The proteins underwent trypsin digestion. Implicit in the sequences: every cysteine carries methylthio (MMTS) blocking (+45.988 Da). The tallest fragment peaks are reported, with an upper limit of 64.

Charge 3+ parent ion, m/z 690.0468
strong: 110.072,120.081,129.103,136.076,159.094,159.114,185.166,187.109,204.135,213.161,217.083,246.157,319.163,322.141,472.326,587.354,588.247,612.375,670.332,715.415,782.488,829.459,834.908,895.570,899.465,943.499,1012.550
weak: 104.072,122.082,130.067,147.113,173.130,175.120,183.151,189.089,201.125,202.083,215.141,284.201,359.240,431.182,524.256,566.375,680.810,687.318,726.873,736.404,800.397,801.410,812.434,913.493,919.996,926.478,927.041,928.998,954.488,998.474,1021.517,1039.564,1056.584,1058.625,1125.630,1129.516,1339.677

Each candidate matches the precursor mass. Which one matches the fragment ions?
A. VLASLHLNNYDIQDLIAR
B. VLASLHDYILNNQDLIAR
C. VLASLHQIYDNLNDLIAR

B, that is, VLASLHDYILNNQDLIAR. How many b and y ions does each candidate match? 8 for A, 15 for B and 7 for C.

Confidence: 99%
Peaks accounted for:
- 110.072: immonium H
- 136.076: immonium Y
- 175.120: y(1)+
- 185.166: a(2)+
- 213.161: b(2)+
- 246.157: y(2)+
- 284.201: b(3)+
- 359.240: y(3)+
- 472.326: y(4)+
- 587.354: y(5)+
- 715.415: y(6)+
- 736.404: b(7)+
- 812.434: y(7)-NH3+
- 829.459: y(7)+
- 899.465: b(8)+
- 926.478: y(8)-NH3+
- 943.499: y(8)+
- 1012.550: b(9)+
- 1039.564: y(9)-NH3+
- 1056.584: y(9)+
- 1125.630: b(10)+